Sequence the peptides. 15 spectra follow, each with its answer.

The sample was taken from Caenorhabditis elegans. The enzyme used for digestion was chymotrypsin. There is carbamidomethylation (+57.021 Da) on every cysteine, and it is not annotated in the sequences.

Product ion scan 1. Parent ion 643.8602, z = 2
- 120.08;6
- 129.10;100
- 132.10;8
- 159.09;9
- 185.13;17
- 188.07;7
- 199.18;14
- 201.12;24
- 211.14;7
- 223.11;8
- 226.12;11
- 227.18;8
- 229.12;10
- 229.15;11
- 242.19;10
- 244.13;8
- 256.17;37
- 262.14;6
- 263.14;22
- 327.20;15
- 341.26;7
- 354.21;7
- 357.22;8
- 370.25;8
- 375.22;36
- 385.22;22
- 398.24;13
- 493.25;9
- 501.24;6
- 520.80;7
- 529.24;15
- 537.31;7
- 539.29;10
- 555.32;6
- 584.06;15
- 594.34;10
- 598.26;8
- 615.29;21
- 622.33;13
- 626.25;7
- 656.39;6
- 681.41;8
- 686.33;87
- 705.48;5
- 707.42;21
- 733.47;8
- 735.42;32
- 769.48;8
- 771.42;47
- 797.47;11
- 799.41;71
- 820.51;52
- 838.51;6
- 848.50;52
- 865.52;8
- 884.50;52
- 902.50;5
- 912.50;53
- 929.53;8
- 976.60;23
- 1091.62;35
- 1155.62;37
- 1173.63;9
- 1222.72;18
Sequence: DLRPGM[Oxidation]IIKDL [secure]
Backbone bonds with an ion: 8 of 10
Fragment ions: b6 at 686.33 | b7 at 799.41 | b8 at 912.50 | a8 at 884.50 | b8-CH4SO at 848.50 | a7 at 771.42 | b10 at 1155.62 | y3 at 375.22 | b10-CH4SO at 1091.62 | b7-CH4SO at 735.42 | a2 at 201.12 | b9-CH4SO at 976.60 | b3 at 385.22 | b6-CH4SO at 622.33 | b2 at 229.12 | b5 at 539.29 | y1 at 132.10 | y3-H2O at 357.22 | b9 2+ at 520.80 | y8-CH4SO at 838.51 | y8 at 902.50

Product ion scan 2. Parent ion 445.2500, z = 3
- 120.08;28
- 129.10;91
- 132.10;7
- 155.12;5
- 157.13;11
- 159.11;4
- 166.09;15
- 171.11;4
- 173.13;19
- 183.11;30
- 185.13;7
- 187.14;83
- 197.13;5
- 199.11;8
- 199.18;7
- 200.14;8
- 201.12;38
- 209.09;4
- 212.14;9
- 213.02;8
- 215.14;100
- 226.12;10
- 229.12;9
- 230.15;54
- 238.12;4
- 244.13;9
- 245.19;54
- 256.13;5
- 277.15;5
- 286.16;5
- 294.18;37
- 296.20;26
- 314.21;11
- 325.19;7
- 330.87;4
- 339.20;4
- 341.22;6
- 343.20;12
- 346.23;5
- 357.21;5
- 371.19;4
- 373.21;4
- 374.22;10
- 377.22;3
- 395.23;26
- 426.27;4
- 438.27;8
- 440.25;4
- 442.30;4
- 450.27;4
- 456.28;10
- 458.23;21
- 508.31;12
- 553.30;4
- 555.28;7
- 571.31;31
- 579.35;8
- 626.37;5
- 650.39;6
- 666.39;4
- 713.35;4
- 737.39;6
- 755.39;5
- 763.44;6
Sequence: LDKVDPSAITKF [secure]
Backbone bonds with an ion: 10 of 11
Fragment ions: a2 at 201.12 | y2 at 294.18 | b5 at 571.31 | imm F at 120.08 | y3 at 395.23 | int(DKVD) at 458.23 | y1 at 166.09 | y4 at 508.31 | int(DKV) at 343.20 | b4 at 456.28 | b2 at 229.12 | y5 at 579.35 | b4-H2O at 438.27 | y7 at 763.44 | b7-H2O at 737.39 | b7 at 755.39 | b5 2+ at 286.16 | int(PSA) at 256.13 | y2-NH3 at 277.15 | b3 at 357.21 | y6 at 666.39 | b5-H2O at 553.30 | int(KVDP) at 440.25 | b3-H2O at 339.20 | int(SAIT) at 373.21 | int(PSA-H2O) at 238.12 | y3-H2O at 377.22

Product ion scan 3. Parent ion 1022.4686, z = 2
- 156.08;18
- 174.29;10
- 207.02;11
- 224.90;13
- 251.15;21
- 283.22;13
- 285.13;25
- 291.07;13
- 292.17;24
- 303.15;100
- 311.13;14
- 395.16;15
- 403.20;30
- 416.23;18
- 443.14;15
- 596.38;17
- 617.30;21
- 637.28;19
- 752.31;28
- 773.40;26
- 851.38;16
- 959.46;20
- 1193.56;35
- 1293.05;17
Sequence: KYETDDVSFADGVSNIHF [secure]
Backbone bonds with an ion: 9 of 17
Fragment ions: y2 at 303.15 | y11 at 1193.56 | b3-H2O at 403.20 | b6 at 752.31 | y7 at 773.40 | y2-H2O at 285.13 | b2 at 292.17 | int(IH) at 251.15 | y5 at 617.30 | y9 at 959.46 | b5 at 637.28 | y3 at 416.23 | b7 at 851.38

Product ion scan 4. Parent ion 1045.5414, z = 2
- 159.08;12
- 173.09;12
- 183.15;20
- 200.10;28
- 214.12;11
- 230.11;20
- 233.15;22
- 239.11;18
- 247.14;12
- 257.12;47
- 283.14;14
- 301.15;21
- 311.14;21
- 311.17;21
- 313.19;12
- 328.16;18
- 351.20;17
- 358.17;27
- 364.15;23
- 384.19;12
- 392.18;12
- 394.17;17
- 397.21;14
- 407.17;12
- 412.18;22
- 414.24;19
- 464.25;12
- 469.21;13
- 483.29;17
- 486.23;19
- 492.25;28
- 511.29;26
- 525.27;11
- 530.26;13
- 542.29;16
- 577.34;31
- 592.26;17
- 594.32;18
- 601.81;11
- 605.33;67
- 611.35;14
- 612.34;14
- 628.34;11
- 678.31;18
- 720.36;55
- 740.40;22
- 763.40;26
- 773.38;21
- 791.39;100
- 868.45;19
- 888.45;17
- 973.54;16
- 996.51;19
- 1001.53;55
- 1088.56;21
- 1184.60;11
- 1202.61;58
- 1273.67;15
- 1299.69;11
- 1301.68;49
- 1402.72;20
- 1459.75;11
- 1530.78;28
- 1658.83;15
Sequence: KAEYIDAPISGGVTGAQQATL [secure]
Backbone bonds with an ion: 14 of 20
Fragment ions: b7 at 791.39 | b5 at 605.33 | b12 at 1202.61 | b6 at 720.36 | b9 at 1001.53 | b13 at 1301.68 | int(QQ) at 257.12 | a5 at 577.34 | int(AQ) at 200.10 | b16 at 1530.78 | b4 at 492.25 | int(TGAQ) at 358.17 | int(PISGGV) at 511.29 | a7 at 763.40 | int(AEY) at 364.15 | y2 at 233.15 | b3-H2O at 311.17 | b10 at 1088.56 | int(QAT) at 301.15 | b7-H2O at 773.38 | int(TGA) at 230.11 | b14 at 1402.72 | y4-H2O at 414.24 | int(AQQ) at 328.16 | b8 at 888.45 | y5-H2O at 542.29 | a9 at 973.54 | b17 at 1658.83 | a13 at 1273.67 | int(QAT-H2O) at 283.14 | int(IDAP) at 397.21 | a4 at 464.25 | int(TG) at 159.08 | int(AT) at 173.09 | int(YID) at 392.18 | y14 at 1299.69 | b12 2+ at 601.81 | int(GGV) at 214.12 | b15 at 1459.75 | b12-H2O at 1184.60

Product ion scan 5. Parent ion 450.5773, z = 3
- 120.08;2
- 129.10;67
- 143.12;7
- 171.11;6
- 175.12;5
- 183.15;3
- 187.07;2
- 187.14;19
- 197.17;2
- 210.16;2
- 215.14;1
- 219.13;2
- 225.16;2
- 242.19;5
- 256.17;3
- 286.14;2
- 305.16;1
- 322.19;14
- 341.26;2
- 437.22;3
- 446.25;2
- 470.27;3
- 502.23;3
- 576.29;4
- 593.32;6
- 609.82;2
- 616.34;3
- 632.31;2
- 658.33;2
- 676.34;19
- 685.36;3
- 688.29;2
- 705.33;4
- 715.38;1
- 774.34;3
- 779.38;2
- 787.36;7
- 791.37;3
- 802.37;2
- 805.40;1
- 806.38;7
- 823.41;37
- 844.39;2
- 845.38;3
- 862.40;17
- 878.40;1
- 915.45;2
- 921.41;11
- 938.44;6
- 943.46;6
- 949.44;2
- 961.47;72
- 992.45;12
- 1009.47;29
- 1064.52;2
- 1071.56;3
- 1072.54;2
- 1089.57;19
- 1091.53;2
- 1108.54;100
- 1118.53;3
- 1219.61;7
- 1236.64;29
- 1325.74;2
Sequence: LKVADTERDRF [secure]
Backbone bonds with an ion: 8 of 10
Fragment ions: y9 at 1108.54 | y6 at 823.41 | y10 at 1236.64 | y8 at 1009.47 | y2 at 322.19 | y8-NH3 at 992.45 | y7-NH3 at 921.41 | y6-NH3 at 806.38 | y10-NH3 at 1219.61 | int(VA-CO) at 143.12 | int(VA) at 171.11 | y7 at 938.44 | y4 at 593.32 | b2 at 242.19 | y5-NH3 at 705.33 | y4-NH3 at 576.29 | y3 at 437.22 | int(DTER) at 502.23 | b3 at 341.26 | y10-H2O 2+ at 609.82 | b2-NH3 at 225.16 | int(VAD) at 286.14 | imm F at 120.08 | int(AD) at 187.07 | y6-H2O at 805.40 | y2-NH3 at 305.16

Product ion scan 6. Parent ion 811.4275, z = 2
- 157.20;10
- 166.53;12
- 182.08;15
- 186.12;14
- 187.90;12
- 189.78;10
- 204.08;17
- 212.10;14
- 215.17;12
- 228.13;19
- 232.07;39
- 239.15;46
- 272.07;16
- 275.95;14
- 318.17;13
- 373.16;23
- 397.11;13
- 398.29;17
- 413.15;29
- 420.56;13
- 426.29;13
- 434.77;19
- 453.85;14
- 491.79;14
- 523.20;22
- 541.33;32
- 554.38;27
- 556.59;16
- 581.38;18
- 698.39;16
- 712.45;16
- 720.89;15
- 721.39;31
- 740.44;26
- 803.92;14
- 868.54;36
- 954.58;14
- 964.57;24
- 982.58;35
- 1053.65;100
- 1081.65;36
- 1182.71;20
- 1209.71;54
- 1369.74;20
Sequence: VRGIKGEKNVQCAY [secure]
Backbone bonds with an ion: 9 of 13
Fragment ions: a10 at 1053.65 | b11 at 1209.71 | b2-NH3 at 239.15 | int(CA) at 232.07 | b10 at 1081.65 | b8 at 868.54 | b9 at 982.58 | b10 2+ at 541.33 | y3 at 413.15 | b5 at 554.38 | b7 at 740.44 | b9-H2O at 964.57 | y4-H2O at 523.20 | b12 at 1369.74 | b8 2+ at 434.77 | int(VQ) at 228.13 | a4 at 398.29 | int(CA-CO) at 204.08 | a7 at 712.45 | b13 2+ at 720.89 | y1 at 182.08 | b9 2+ at 491.79 | int(KG) at 186.12 | b4 at 426.29

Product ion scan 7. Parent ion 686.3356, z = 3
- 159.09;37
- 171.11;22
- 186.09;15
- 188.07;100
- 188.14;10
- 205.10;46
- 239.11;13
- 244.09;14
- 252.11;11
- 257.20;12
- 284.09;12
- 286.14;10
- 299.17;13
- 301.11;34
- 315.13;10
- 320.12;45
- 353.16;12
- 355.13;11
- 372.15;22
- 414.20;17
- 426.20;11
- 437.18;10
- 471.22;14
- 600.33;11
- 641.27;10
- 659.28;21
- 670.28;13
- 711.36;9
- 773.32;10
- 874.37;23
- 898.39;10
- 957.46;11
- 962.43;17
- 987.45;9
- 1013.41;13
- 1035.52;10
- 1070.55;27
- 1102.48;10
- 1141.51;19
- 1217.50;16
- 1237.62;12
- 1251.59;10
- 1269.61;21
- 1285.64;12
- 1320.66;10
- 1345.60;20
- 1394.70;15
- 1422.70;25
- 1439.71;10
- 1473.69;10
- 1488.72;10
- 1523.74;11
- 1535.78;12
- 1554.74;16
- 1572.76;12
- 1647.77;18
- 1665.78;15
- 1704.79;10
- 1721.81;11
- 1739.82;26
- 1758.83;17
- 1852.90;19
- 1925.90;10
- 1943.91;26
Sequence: LGQDAVKKDDITNHTTDW [secure]
Backbone bonds with an ion: 16 of 17
Fragment ions: y1 at 205.10 | y2 at 320.12 | imm W at 159.09 | int(GQD) at 301.11 | b10 at 1070.55 | y17 at 1943.91 | y7 at 874.37 | b2 at 171.11 | int(GQDA) at 372.15 | y5 at 659.28 | y11 at 1345.60 | b17 at 1852.90 | b4 at 414.20 | y15 at 1758.83 | y13-H2O at 1554.74 | y10 at 1217.50 | int(GQ) at 186.09 | int(QD) at 244.09 | b3 at 299.17 | int(HT) at 239.11 | y13 at 1572.76 | int(TNH) at 353.16 | b14 at 1535.78 | int(KK) at 257.20 | int(NH) at 252.11 | y6 at 773.32 | int(DAV) at 286.14 | y12 at 1473.69 | y5-H2O at 641.27 | int(QDA) at 315.13 | y9 at 1102.48 | y17-H2O at 1925.90 | y8 at 987.45

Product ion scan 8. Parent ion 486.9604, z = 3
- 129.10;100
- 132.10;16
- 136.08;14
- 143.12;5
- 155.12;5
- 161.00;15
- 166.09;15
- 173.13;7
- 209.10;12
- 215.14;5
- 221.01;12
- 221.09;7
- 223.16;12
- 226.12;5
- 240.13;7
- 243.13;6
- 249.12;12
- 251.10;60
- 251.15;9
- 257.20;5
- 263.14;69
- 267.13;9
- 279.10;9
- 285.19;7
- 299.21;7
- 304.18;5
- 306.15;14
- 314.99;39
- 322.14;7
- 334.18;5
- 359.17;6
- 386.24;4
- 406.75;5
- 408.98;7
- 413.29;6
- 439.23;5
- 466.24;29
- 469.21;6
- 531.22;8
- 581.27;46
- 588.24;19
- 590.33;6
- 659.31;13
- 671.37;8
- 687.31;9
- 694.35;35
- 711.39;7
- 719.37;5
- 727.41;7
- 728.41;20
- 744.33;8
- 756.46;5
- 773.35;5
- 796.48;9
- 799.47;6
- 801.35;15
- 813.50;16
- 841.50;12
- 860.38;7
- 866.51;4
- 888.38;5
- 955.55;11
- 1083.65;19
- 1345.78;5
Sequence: IKGVKTIEKQAPF [probable]
Backbone bonds with an ion: 7 of 12
Fragment ions: y2 at 263.14 | y1 at 166.09 | b3 at 299.21 | y5 at 590.33 | y6 at 719.37 | y3 at 334.18 | y12 at 1345.78

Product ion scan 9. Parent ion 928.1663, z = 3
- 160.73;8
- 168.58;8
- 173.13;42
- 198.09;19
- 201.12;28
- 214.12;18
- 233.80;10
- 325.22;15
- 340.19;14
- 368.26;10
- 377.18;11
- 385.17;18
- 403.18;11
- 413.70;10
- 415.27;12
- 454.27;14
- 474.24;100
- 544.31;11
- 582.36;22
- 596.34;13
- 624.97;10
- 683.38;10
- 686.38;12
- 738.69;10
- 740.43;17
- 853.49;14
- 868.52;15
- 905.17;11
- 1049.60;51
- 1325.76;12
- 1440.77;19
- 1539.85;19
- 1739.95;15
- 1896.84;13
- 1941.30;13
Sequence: SLQSVNVSDISLVDYIPVKEKSAKY [probable]
Backbone bonds with an ion: 8 of 24
Fragment ions: y9 at 1049.60 | a2 at 173.13 | b2 at 201.12 | int(PVKEK) at 582.36 | y12 at 1440.77 | y13 at 1539.85 | int(PVK) at 325.22 | y15 at 1739.95 | y7 at 853.49 | int(PVKE) at 454.27 | y5 at 596.34 | int(KSAK) at 415.27 | y11 at 1325.76 | int(SDIS) at 403.18

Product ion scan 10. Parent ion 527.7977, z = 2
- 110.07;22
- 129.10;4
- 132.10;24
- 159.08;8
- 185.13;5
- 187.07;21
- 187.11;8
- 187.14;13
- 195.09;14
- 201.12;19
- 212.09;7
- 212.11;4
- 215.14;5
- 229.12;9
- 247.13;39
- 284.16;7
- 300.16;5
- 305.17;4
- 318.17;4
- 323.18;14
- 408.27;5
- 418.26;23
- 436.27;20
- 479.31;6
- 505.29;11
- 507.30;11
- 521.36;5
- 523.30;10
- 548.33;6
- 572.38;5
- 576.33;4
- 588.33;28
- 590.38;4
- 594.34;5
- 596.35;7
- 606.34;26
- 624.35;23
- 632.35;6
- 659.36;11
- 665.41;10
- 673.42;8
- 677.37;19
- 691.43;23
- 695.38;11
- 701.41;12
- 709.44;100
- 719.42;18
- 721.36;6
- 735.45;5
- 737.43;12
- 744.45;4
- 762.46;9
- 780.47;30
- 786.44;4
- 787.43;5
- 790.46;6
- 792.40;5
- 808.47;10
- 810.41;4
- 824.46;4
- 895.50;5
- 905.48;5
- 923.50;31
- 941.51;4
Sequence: HGKISTIADL [secure]
Backbone bonds with an ion: 8 of 9
Fragment ions: a7 at 709.44 | y2 at 247.13 | b9 at 923.50 | a8 at 780.47 | b6-H2O at 606.34 | y1 at 132.10 | b4-H2O at 418.26 | b6 at 624.35 | imm H at 110.07 | int(AD) at 187.07 | b4 at 436.27 | int(IS) at 201.12 | b7-H2O at 719.42 | b3 at 323.18 | b2 at 195.09 | int(TI-CO) at 187.14 | b7 at 737.43 | b5-H2O at 505.29 | b8 at 808.47 | b5 at 523.30 | y2-H2O at 229.12 | int(AD-CO) at 159.08 | a6 at 596.35 | b8-H2O at 790.46 | a4 at 408.27 | y3-H2O at 300.16 | int(TI) at 215.14 | b9-H2O at 905.48 | int(IA) at 185.13 | a9 at 895.50 | b3-H2O at 305.17 | y3 at 318.17

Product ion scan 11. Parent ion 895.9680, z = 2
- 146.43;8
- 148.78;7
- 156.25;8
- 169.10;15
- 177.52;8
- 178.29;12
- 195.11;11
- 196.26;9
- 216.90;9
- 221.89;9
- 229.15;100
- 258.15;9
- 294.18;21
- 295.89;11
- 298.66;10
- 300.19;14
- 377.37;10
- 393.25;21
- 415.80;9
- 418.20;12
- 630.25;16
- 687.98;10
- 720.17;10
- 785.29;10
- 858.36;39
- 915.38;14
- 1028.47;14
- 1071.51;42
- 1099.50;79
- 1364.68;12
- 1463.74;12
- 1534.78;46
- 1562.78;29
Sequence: ERDNDIDGLAPPVVAPL [probable]
Backbone bonds with an ion: 7 of 16
Fragment ions: y2 at 229.15 | b10 at 1099.50 | a15 at 1534.78 | a10 at 1071.51 | b7 at 858.36 | b15 at 1562.78 | int(PPV) at 294.18 | int(PPVV) at 393.25 | b5 at 630.25 | int(AP) at 169.10 | b8 at 915.38 | y3 at 300.19 | b9 at 1028.47 | int(PP) at 195.11

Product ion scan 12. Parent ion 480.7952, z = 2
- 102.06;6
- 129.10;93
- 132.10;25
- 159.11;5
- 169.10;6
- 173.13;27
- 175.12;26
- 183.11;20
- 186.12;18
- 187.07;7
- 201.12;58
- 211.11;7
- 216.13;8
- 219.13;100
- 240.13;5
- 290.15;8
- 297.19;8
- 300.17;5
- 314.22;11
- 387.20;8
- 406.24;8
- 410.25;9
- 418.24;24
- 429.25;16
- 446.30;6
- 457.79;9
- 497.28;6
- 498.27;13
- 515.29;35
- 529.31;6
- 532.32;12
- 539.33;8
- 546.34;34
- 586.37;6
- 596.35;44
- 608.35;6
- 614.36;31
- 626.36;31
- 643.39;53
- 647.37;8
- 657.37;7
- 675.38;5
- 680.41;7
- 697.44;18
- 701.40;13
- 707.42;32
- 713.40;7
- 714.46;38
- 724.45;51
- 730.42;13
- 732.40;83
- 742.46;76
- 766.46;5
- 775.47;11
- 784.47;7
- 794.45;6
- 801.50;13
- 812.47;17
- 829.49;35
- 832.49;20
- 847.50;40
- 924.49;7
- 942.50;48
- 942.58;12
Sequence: KGKNSKVSL [secure]
Backbone bonds with an ion: 7 of 8
Fragment ions: y2 at 219.13 | b7 at 742.46 | y2-H2O at 201.12 | b6 at 643.39 | b7-H2O at 724.45 | a7 at 714.46 | b8 at 829.49 | b5 at 515.29 | b6-NH3 at 626.36 | y1 at 132.10 | y8 at 832.49 | b2 at 186.12 | b8-NH3 at 812.47 | int(NSKV) at 429.25 | a8 at 801.50 | b5-NH3 at 498.27 | y7 at 775.47 | b3 at 314.22 | b4-H2O at 410.25 | int(GKNS) at 387.20 | int(SK) at 216.13 | y6 at 647.37 | b8-H2O 2+ at 406.24 | b3-NH3 at 297.19 | y4 at 446.30 | b5-H2O at 497.28 | b2-NH3 at 169.10 | int(GKN) at 300.17

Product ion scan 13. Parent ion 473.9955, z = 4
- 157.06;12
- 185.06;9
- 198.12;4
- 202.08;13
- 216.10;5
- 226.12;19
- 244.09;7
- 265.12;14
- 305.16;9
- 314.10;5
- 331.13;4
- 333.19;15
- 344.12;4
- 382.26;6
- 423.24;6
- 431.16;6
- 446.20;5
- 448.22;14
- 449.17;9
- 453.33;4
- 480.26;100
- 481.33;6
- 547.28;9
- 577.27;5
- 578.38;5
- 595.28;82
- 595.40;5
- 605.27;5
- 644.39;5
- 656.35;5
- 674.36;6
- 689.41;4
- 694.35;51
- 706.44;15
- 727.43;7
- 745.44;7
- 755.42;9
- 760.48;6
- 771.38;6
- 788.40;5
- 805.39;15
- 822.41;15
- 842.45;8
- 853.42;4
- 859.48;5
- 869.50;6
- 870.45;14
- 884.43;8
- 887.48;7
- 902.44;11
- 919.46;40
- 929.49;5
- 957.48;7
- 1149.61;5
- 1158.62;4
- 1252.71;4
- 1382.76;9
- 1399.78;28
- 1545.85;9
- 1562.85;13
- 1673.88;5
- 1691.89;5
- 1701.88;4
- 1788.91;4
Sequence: SNEYPRKVPQVDGTRF [secure]
Backbone bonds with an ion: 9 of 15
Fragment ions: y4 at 480.26 | y5 at 595.28 | y6 at 694.35 | y8 at 919.46 | y12 at 1399.78 | int(PQ) at 226.12 | y7-NH3 at 805.39 | int(PRKVPQ) at 706.44 | y7 at 822.41 | y13 at 1562.85 | b2 at 202.08 | y8-NH3 at 902.44 | b2-NH3 at 185.06 | y12-NH3 at 1382.76 | y2-NH3 at 305.16 | b8-NH3 at 957.48 | int(NE) at 244.09 | int(PRK) at 382.26 | int(PRKV) at 481.33 | y3 at 423.24 | y5-H2O at 577.27 | int(PRKVP) at 578.38 | b3-NH3 at 314.10 | y14-H2O at 1673.88 | y14 at 1691.89 | int(NE-CO) at 216.10 | y15-NH3 at 1788.91 | int(PQ-CO) at 198.12 | b3 at 331.13

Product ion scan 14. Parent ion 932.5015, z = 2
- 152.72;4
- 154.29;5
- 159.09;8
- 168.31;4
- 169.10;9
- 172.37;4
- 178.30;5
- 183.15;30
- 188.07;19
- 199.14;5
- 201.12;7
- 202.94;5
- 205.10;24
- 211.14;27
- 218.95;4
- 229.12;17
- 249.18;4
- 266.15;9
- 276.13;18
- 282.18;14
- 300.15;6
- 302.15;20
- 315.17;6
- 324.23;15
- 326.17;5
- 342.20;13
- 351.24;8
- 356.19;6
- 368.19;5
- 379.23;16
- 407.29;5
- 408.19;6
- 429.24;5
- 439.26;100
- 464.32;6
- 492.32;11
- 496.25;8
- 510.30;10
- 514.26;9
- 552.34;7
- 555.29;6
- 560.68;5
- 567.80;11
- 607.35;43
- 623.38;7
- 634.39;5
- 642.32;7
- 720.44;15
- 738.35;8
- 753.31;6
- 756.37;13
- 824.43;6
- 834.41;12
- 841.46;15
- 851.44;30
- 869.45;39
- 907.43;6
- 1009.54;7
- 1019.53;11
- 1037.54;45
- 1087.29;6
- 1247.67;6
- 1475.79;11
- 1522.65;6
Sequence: EGKAQQNIPAPILDIAW [secure]
Backbone bonds with an ion: 11 of 16
Fragment ions: int(PILD) at 439.26 | b10 at 1037.54 | int(PAPILD) at 607.35 | b8 at 869.45 | b8-H2O at 851.44 | y1 at 205.10 | y2 at 276.13 | int(IPAP) at 379.23 | int(PIL) at 324.23 | a8 at 841.46 | int(IPA) at 282.18 | b7 at 756.37 | int(ILD) at 342.20 | int(PAPIL) at 492.32 | b11 2+ at 567.80 | b14 at 1475.79 | b10-H2O at 1019.53 | int(PAP) at 266.15 | b5 at 514.26 | b7-H2O at 738.35 | imm W at 159.09 | b5-H2O at 496.25 | b6 at 642.32 | a10 at 1009.54 | int(PILDIA) at 623.38 | int(PILDI) at 552.34 | b12 at 1247.67 | b3 at 315.17 | int(DIA) at 300.15 | int(QNI) at 356.19 | b4-H2O at 368.19

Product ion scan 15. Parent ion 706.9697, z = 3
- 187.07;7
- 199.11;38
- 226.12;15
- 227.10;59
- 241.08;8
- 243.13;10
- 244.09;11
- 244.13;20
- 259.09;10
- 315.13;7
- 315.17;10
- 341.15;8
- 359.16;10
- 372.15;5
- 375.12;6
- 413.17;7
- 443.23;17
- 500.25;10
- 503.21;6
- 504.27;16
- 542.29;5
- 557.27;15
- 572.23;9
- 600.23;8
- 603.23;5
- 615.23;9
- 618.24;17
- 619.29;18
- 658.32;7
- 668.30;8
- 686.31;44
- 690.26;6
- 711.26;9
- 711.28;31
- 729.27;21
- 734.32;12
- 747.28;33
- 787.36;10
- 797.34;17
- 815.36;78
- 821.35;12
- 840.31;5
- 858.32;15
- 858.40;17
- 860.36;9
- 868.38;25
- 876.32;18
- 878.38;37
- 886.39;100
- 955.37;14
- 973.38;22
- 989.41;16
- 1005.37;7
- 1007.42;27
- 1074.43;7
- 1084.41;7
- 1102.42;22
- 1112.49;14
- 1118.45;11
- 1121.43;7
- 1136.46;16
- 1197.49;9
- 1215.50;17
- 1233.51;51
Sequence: KDAGAGGEEAPEEGSDDKDEL [secure]
Backbone bonds with an ion: 15 of 20
Fragment ions: b10 at 886.39 | b9 at 815.36 | b2-NH3 at 227.10 | y11 at 1233.51 | b8 at 686.31 | y8 at 878.38 | y9 at 1007.42 | b10-H2O at 868.38 | b2 at 244.13 | y5 at 619.29 | b5 at 443.23 | a10 at 858.40 | b9-H2O at 797.34 | y11-H2O at 1215.50 | y10 at 1136.46 | y9-H2O at 989.41 | y4 at 504.27 | b2-H2O at 226.12 | b7 at 557.27 | b12 at 1112.49 | y7 at 821.35 | y6 at 734.32 | y10-H2O at 1118.45 | int(DAG) at 244.09 | b3 at 315.17 | int(DDK) at 359.16 | y2-H2O at 243.13 | a9 at 787.36 | int(EE) at 259.09 | b6 at 500.25 | int(PEEGSD) at 615.23 | y8-H2O at 860.36 | int(EE-H2O) at 241.08 | b8-H2O at 668.30 | int(DA) at 187.07 | a8 at 658.32 | int(DAGA) at 315.13 | int(PEEG) at 413.17 | int(GSDD) at 375.12